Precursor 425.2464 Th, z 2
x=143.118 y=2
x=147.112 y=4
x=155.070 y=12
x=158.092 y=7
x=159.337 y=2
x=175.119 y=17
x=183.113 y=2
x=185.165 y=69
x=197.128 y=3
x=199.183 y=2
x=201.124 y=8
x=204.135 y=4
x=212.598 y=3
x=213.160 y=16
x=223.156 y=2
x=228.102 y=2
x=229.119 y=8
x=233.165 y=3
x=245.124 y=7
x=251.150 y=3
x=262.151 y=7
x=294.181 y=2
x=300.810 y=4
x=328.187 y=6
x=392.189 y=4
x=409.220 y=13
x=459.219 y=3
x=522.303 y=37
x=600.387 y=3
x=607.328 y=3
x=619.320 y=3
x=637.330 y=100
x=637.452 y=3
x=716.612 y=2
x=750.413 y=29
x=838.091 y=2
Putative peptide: VLDLFSR
Posterior probability: 99%
Other possibilities: none
Modified residues: none
Bond coverage: 6 of 6
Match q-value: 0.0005
Observed mass: 848.478 Da
Residues the ladder does not order: none
Peak identities:
m/z 158.092: y1-NH3
m/z 175.119: y1
m/z 185.165: a2
m/z 201.124: int(LD-CO)
m/z 213.160: b2
m/z 229.119: int(LD)
m/z 245.124: y2-NH3
m/z 262.151: y2
m/z 328.187: b3
m/z 392.189: y3-NH3
m/z 409.220: y3
m/z 522.303: y4
m/z 619.320: y5-H2O
m/z 637.330: y5
m/z 750.413: y6

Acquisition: Sample from Rattus norvegicus. Sample details: strain: Sprague-Dawley; material: liver; treatment: disulfiram; dose: 100 mg/kg body weight; medium: standard diet; time: 12 weeks. Proteolysis: trypsin. Fragment spectra were generated by HCD and measured on Q Exactive.